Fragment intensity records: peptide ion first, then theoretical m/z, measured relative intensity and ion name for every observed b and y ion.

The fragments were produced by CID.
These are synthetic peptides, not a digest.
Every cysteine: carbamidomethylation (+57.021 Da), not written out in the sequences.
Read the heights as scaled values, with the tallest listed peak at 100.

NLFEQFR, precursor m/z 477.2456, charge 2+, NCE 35
175.119 3 y1
228.134 22 b2
322.187 4 y2
375.203 16 b3
420.224 6 y6²⁺
450.246 7 y3
504.245 3 b4
579.289 29 y4
632.304 2 b5
726.357 100 y5
779.372 1 b6
839.441 1 y6

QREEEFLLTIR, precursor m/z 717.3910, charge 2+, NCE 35
285.167 15 b2
288.203 10 y2
308.213 1 y5²⁺
389.251 26 y3
410.185 1 b6²⁺
414.210 9 b3
466.727 4 b7²⁺
502.335 32 y4
510.790 1 y8²⁺
523.269 3 b8²⁺
543.252 41 b4
573.793 4 b9²⁺
615.419 31 y5
630.335 4 b10²⁺
653.362 28 y10²⁺
672.295 38 b5
762.487 100 y6
819.363 11 b6
891.530 93 y7
932.447 23 b7
1020.572 31 y8
1045.531 33 b8
1146.579 16 b9
1149.615 65 y9
1259.663 32 b10
1305.716 1 y10

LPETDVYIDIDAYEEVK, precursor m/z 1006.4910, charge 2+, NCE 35
340.187 5 b3
375.224 4 y3
441.234 3 b4
504.266 5 y4
541.256 1 y9²⁺
556.261 15 b5
597.798 2 y10²⁺
655.330 17 b6
667.330 6 y5
679.330 1 y11²⁺
738.367 22 y6
786.377 3 y13²⁺
818.393 28 b7
853.394 25 y7
901.423 3 y15²⁺
931.477 22 b8
949.949 45 y16²⁺
966.478 23 y8
1046.504 15 b9
1081.505 71 y9
1159.588 8 b10
1194.589 59 y10
1274.615 14 b11
1345.652 7 b12
1357.652 100 y11
1456.721 27 y12
1508.716 4 b13
1571.748 11 y13
1637.758 3 b14
1672.795 15 y14
1766.801 4 b15
1801.838 5 y15
1865.869 5 b16
1898.891 1 y16

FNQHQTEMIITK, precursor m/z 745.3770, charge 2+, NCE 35
248.160 28 y2
262.119 8 b2
361.245 34 y3
390.177 10 b3
418.233 1 y7²⁺
443.196 1 b7²⁺
474.329 20 y4
482.263 8 y8²⁺
508.716 15 b8²⁺
527.236 30 b4
550.792 46 y9²⁺
565.258 17 b9²⁺
605.369 76 y5
614.821 15 y10²⁺
621.800 5 b10²⁺
655.295 51 b5
671.843 48 y11²⁺
672.324 48 b11²⁺
734.412 15 y6
756.342 7 b6
835.459 75 y7
885.385 26 b7
963.518 78 y8
1016.425 34 b8
1100.577 100 y9
1129.510 76 b9
1228.635 9 y10
1242.594 71 b10
1342.678 1 y11
1343.641 12 b11

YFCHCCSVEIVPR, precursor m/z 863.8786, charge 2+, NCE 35
272.172 26 y2
311.139 6 b2
371.240 31 y3
400.237 1 y7²⁺
471.170 12 b3
484.324 31 y4
508.165 1 b7²⁺
560.268 3 y9²⁺
608.229 15 b4
613.367 40 y5
622.220 3 b9²⁺
628.797 43 y10²⁺
708.813 82 y11²⁺
712.435 14 y6
768.259 25 b5
776.823 4 b12²⁺
782.347 17 y12²⁺
799.467 48 y7
928.290 14 b6
959.498 68 y8
1015.322 7 b7
1114.390 19 b8
1119.529 100 y9
1243.433 31 b9
1256.587 52 y10
1356.517 46 b10
1416.618 9 y11
1455.585 61 b11
1552.638 1 b12

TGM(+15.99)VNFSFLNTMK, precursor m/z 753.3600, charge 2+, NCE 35
278.153 4 y2
306.112 19 b3
377.202 7 y6²⁺
379.201 10 y3
405.180 14 b4
493.244 34 y4
494.252 8 y8²⁺
519.223 13 b5
551.273 2 y9²⁺
606.328 28 y5
666.292 37 b6
674.325 38 y11²⁺
702.836 9 y12²⁺
840.428 100 y7
900.392 9 b8
987.497 63 y8
1013.476 14 b9
1101.540 89 y9
1127.519 8 b10
1200.608 46 y10
1228.567 6 b11
1347.644 3 y11
1359.607 8 b12
1404.665 1 y12

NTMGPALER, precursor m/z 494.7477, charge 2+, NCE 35
175.119 5 y1
216.098 27 b2
244.645 1 y4²⁺
293.171 1 y5²⁺
304.162 5 y2
347.138 18 b3
387.202 7 y7²⁺
404.160 15 b4
417.246 4 y3
437.726 8 y8²⁺
488.283 38 y4
585.336 31 y5
642.357 100 y6
685.334 3 b7
773.397 71 y7
814.376 3 b8
874.445 1 y8

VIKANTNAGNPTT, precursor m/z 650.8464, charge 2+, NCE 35
213.160 4 b2
221.113 1 y2
314.195 1 b6²⁺
318.166 53 y3
341.255 5 b3
371.216 1 b7²⁺
412.292 6 b4
432.209 6 y4
435.246 1 b9²⁺
489.230 12 y5
492.267 3 b10²⁺
526.335 21 b5
540.793 6 b11²⁺
544.770 6 y11²⁺
560.267 18 y6
591.317 34 b12²⁺
601.312 5 y12²⁺
627.382 11 b6
674.310 10 y7
741.425 11 b7
775.358 15 y8
812.462 36 b8
869.484 10 b9
889.401 7 y9
960.438 35 y10
983.527 100 b10
1080.580 1 b11
1088.533 26 y11
1181.627 1 b12
1201.617 1 y12

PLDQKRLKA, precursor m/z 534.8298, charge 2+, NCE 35
211.144 2 b2
218.150 1 y2
244.171 1 y4²⁺
291.666 1 b5²⁺
326.171 9 b3
331.234 1 y3
369.716 1 b6²⁺
372.248 4 y6²⁺
426.259 3 b7²⁺
429.761 6 y7²⁺
454.230 33 b4
486.303 5 y8²⁺
487.335 4 y4
490.306 100 b8²⁺
582.325 1 b5
615.430 3 y5
738.426 2 b6
743.489 8 y6
851.510 3 b7
858.516 7 y7
971.600 1 y8